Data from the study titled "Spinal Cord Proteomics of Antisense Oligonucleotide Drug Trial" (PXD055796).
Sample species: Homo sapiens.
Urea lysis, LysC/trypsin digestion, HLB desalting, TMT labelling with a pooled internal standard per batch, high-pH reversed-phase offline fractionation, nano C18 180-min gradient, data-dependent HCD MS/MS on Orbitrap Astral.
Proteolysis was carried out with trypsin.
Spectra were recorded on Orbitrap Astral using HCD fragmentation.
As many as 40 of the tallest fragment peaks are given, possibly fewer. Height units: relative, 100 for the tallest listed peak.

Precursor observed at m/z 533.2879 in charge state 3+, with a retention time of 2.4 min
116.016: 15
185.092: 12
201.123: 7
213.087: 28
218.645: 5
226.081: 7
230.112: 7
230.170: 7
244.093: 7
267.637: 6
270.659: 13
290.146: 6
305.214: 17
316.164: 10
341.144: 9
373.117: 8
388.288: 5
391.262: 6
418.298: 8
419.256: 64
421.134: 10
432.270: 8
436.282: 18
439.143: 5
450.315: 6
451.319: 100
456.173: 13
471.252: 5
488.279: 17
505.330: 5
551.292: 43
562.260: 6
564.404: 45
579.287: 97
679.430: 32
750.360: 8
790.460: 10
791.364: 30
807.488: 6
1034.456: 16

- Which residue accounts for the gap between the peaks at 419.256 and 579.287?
  The step is 160.031; cysteine (C) with carbamidomethylation has residue mass 160.031 and matches it.

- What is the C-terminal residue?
  Lysine, written K.

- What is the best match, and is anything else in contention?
  (tmtpro)-NC(cam)PDQDLK(tmtpro) (confident)

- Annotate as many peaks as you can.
  y1	451.32
y2	564.40
y3	679.43
y4	807.49
b1	419.26
b2	579.29
b4	791.36
b6	1034.46
y4-NH3	790.46
b2-NH3	562.26
a1	391.26
a2	551.29
internal PD-CO	185.09
internal PD	213.09
internal DQ	244.09
internal PDQ	341.14
internal C(cam)PD	373.12
internal PDQD	456.17
cleaved tag	305.21

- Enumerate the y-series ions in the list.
  y1, y2, y3 and y4.

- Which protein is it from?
  Calcium-dependent secretion activator 1 (CADPS, Q9ULU8), residues 502 to 509.